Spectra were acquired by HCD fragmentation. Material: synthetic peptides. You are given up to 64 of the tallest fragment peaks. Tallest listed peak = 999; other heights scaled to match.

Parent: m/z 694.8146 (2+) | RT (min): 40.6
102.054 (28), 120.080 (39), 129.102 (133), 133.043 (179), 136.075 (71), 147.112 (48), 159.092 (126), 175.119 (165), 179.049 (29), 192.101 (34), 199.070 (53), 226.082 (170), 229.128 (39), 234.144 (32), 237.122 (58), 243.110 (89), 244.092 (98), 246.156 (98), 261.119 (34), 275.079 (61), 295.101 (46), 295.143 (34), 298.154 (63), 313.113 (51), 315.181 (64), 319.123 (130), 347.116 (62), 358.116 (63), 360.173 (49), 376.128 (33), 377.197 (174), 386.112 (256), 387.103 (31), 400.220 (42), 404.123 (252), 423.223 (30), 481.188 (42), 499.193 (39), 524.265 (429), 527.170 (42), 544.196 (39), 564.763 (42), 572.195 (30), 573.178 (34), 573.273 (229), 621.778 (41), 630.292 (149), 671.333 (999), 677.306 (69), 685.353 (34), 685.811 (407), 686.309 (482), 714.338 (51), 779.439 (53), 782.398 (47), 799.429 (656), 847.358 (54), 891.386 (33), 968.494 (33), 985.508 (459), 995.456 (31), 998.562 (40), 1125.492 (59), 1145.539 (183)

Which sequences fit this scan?
ENC[+57.0215]WKFFMAR
Conf.: 99%
Lower-ranked matches: n/a

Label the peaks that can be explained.
- 102.054: a1
- 120.080: immonium F
- 133.043: immonium C(cam)
- 159.092: immonium W
- 175.119: y1
- 226.082: b2-H2O
- 229.128: y2-NH3
- 244.092: b2
- 246.156: y2
- 275.079: NC[+57.0215] internal
- 295.143: FF internal
- 315.181: WK internal
- 319.123: C[+57.0215]W-CO internal
- 347.116: C[+57.0215]W internal
- 360.173: y3-NH3
- 376.128: a3
- 377.197: y3
- 386.112: b3-H2O
- 400.220: y6++
- 404.123: b3
- 524.265: y4
- 564.763: y8-NH3++
- 572.195: b4-H2O
- 573.178: b4-NH3
- 573.273: y8++
- 621.778: y9-NH3++
- 630.292: y9++
- 671.333: y5
- 685.811: p-H2O++
- 686.309: p-NH3++
- 782.398: y6-NH3
- 799.429: y6
- 847.358: b6-H2O
- 985.508: y7
- 1145.539: y8

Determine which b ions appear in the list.
b2 and b3.

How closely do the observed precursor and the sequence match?
By calculation the m/z is 694.8156, which means an error of -1.4 ppm.

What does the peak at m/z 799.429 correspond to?
Peak at m/z 799.429, assigned y6: the last 6 residues (KFFMAR), charge 1+.